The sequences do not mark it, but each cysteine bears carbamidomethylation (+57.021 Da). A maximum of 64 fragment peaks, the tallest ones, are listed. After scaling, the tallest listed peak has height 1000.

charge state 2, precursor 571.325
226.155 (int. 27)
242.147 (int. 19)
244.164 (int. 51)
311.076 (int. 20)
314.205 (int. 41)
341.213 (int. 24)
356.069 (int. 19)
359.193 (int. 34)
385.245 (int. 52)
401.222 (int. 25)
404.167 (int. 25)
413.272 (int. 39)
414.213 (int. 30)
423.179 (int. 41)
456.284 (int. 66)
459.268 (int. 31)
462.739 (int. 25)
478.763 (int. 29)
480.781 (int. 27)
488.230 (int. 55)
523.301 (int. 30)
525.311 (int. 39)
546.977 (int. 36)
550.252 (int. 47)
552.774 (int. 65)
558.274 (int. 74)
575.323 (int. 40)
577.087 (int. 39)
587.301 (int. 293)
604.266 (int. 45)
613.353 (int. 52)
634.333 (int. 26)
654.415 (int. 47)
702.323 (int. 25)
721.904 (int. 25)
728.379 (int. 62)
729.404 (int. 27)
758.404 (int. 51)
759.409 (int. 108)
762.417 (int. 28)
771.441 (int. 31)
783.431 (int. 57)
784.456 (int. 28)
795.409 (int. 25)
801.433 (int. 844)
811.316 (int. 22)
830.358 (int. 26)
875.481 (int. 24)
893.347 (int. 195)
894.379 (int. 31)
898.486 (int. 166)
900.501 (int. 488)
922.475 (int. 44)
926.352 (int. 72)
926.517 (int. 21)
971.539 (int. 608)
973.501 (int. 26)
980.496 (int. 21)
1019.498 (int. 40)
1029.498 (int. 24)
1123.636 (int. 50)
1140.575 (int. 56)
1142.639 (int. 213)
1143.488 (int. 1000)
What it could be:
1. GLAVK(hib)VEDPK [probable]
Mods: hydroxyisobutyrylation on K5
Calculated mass: 1140.6390 Da
Explained intensity: 49%
Cleavages seen: 7 of 9
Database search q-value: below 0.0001
Precursor neutral mass: 1140.635 Da
Residues whose order the peaks leave open: G1-L2, P9-K10
Peaks accounted for: [(226.155, "y2-H2O"), (242.147, "b3"), (244.164, "y2"), (314.205, "VK(hib) internal"), (341.213, "b4"), (359.193, "y3"), (385.245, "AVK(hib) internal"), (401.222, "y6 2+"), (413.272, "VK(hib)V internal"), (488.230, "y4"), (558.274, "K(hib)VED internal"), (587.301, "y5"), (654.415, "b6"), (783.431, "y6-H2O"), (801.433, "y6"), (898.486, "b8"), (900.501, "y7"), (971.539, "y8")]

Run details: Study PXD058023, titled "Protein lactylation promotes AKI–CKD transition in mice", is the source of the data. The sample was obtained from Mus musculus. Experimental condition: material: kidney. Digestion: trypsin. Acquisition was done on timsTOF Pro. Peaks come from MaxQuant's processed lists, in which most multiply charged fragments are given as 1+.